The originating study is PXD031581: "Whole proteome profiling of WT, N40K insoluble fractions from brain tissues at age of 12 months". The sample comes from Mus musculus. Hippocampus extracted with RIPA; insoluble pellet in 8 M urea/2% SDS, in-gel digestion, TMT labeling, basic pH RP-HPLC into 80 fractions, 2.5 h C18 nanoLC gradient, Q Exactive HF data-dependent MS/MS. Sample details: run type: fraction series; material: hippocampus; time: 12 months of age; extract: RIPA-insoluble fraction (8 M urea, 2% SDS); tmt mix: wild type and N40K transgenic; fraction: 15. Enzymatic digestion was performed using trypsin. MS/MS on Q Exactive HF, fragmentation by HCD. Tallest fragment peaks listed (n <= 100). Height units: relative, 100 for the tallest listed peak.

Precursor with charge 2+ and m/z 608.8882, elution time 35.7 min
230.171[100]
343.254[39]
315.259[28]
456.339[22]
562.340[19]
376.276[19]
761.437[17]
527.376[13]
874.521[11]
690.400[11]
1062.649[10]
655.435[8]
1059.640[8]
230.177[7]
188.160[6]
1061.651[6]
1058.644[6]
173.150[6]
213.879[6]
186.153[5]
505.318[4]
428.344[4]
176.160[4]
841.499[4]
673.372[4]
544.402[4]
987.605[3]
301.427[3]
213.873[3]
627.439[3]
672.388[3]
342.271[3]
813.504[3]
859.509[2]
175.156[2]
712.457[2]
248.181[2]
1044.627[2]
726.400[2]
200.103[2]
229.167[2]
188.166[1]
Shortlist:
#1 (tmt)-IIAQGEK(tmt) - 0.99
Modifications: a TMT 6/10/11-plex tag on the N-terminus and a TMT 6/10/11-plex tag on K7; Mass error: +2.1 ppm; Cleavages seen: 6 of 6; Residues the ladder does not order: none
Assignments: 200.103: int AQ, 230.171: tag ion, 315.259: a(1), 343.254: b(1), 376.276: y(1), 428.344: a(2), 456.339: b(2), 505.318: y(2), 527.376: b(3), 562.340: y(3), 627.439: a(4), 655.435: b(4), 672.388: y(4)-H2O, 673.372: y(4)-NH3, 690.400: y(4), 712.457: b(5), 761.437: y(5), 813.504: a(6), 841.499: b(6), 874.521: y(6)